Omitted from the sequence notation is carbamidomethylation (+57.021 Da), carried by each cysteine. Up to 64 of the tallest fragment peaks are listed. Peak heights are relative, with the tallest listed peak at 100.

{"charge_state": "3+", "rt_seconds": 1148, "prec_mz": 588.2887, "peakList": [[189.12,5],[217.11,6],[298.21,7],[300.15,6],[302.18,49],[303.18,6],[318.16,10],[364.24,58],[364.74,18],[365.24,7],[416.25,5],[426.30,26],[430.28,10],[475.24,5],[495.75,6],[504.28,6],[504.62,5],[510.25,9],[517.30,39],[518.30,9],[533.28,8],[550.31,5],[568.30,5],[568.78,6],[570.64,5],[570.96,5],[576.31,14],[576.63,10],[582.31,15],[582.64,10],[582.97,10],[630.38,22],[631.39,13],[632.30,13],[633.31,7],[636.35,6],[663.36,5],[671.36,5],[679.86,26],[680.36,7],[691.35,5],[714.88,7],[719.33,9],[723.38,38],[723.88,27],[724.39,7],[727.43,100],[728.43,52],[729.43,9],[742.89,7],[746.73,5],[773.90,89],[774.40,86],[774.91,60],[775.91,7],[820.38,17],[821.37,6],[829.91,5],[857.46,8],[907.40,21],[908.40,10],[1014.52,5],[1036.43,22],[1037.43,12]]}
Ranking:
1) SETSSEKSAEPLSKPW, probability 99%
Modifications: none; Calculated mass: 1761.8421 Da; Precursor mass error: +1.2 ppm; Share of listed intensity explained: 55%; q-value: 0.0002; Protein: Interphotoreceptor matrix proteoglycan 2 (IMPG2, Q9BZV3); Taxon: Homo sapiens; Order not fixed by the main ion series: S1-E2, E6-K7, S8-A9, P15-W16
Explained peaks: a2 189.12; b2 217.11; b3-H2O 300.15; y2 302.18; b3 318.16; y6^2 364.24; y3 430.28; y4 517.30; y4 M+1 518.30; precursor-H2O^3 582.31; y5 630.38; y11^2 636.35; y12^2 679.86; y13^2 723.38; y6 727.43; y6 M+1 728.43; y14^2 773.90; b9 907.40; b9 M+1 908.40; y9 1014.52; b10 1036.43; b10 M+1 1037.43

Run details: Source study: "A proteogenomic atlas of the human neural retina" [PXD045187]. Sample organism: Homo sapiens. Digest: chymotrypsin. Spectrometer: timsTOF Pro 2. Fragments were measured at unit resolution, so match them within 0.5 m/z.